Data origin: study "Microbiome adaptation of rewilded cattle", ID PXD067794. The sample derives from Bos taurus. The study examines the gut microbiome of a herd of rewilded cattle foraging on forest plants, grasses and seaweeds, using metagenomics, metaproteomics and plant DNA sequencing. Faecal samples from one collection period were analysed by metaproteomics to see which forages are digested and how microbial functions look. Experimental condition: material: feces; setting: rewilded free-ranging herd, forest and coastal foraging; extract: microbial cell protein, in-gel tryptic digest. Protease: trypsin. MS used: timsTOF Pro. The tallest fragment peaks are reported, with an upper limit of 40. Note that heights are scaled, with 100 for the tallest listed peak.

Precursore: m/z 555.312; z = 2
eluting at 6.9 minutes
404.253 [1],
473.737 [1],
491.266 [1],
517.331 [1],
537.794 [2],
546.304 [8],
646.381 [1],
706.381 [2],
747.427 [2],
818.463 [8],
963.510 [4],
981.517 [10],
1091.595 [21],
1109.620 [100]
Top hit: KYATELKEK (prob. 99%)
Calculated mass: 1108.6128 Da; Matched intensity: 85%; Bonds covered: 7 of 8; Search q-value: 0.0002; Taxon: Bos taurus; Observed mass: 1108.609 Da; Order taken from the database: K7-E8
Peaks accounted for: 404.253 is y3, 491.266 is y8(2+), 517.331 is y4, 546.304 is prec-18(2+), 646.381 is y5, 706.381 is b6, 747.427 is y6, 818.463 is y7, 963.510 is b8, 981.517 is y8, 1109.620 is prec